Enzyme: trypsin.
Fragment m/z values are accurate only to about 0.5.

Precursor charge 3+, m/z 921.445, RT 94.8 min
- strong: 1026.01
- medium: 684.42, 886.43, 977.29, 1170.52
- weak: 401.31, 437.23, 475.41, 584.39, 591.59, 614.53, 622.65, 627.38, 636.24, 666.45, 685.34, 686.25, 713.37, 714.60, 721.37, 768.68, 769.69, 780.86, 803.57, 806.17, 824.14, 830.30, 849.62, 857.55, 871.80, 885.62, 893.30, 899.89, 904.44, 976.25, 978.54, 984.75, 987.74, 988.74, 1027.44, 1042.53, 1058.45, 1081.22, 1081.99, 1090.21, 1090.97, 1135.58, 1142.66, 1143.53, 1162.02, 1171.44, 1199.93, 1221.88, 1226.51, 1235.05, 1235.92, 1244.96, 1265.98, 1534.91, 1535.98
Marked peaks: 1142.66 y10 | 857.55 y15++ | 893.30 y16++ +A | 977.29 y18++ +PA | 1026.01 y19++ +P | 684.42 y19+++ | 1090.21 y20++ +E | 1170.52 y21++ +C[Carbamidomethyl] | 713.37 b5 | 1081.22 y20-H2O++
Matches:
  FFEC[Carbamidomethyl]EPPAASWAVQPHFGLPTAFR [high]
PTMs: carbamidomethylation on C4
Molecular formula: C131H180N32O33S
Calculated mass: 2761.3111 Da
Share of listed intensity explained: 53%
Bond coverage: 7 of 23
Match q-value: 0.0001
Observed mass: 2761.313 Da
Residues whose order the peaks leave open: F1-E3, P7-A8, S10-Q14, P15-R24